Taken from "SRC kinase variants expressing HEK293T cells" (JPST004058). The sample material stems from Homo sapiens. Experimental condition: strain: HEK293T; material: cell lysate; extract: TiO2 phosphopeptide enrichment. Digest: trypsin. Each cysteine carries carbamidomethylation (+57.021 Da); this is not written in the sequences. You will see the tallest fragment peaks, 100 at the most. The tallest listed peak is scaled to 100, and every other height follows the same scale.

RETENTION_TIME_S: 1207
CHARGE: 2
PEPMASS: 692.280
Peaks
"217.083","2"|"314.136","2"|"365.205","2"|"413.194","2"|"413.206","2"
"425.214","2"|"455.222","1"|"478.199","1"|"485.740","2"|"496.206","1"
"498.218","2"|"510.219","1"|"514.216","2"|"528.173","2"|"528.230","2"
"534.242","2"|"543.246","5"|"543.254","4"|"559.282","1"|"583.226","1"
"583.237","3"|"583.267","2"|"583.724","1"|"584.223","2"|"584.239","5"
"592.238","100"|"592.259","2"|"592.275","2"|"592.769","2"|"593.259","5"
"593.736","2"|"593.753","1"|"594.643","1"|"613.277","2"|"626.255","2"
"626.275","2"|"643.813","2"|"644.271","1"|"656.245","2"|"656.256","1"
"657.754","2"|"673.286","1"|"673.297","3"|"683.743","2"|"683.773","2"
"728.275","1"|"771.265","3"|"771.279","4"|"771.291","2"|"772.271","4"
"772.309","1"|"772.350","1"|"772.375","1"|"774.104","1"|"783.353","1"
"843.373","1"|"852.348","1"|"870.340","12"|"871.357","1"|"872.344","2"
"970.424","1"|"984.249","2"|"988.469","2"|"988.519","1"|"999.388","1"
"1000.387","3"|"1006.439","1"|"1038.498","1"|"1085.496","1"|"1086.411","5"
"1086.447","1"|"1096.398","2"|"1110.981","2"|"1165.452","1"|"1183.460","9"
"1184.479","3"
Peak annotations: {"656.25": "y5", "771.28": "y6", "870.34": "y7", "999.39": "y8", "1086.41": "y9", "1183.46": "y10", "592.24": "y10(2+)", "514.22": "b5", "613.28": "b6", "673.30": "y6-98", "772.38": "y7-98", "852.35": "y7-18", "1085.50": "y10-98", "1165.45": "y10-18", "543.25": "y10-98(2+)", "583.24": "y10-18(2+)", "583.72": "y10-17(2+)", "496.21": "b5-18", "683.77": "p-17(2+)", "217.08": "internal SE", "314.14": "internal EPS", "528.23": "internal PSEVD"}
Assignment: AEPSEVDMNS[Phospho]PK
How sure: near certain, 99%
Molecular formula: C53H87N14O25PS; Monoisotopic mass: 1382.5425 Da; Explained intensity: 63%; Bonds covered: 6 of 11; Protein match: Nucleolar RNA helicase 2 (DDX21, Q9NR30); Taxon: Homo sapiens; Observed mass: 1382.545 Da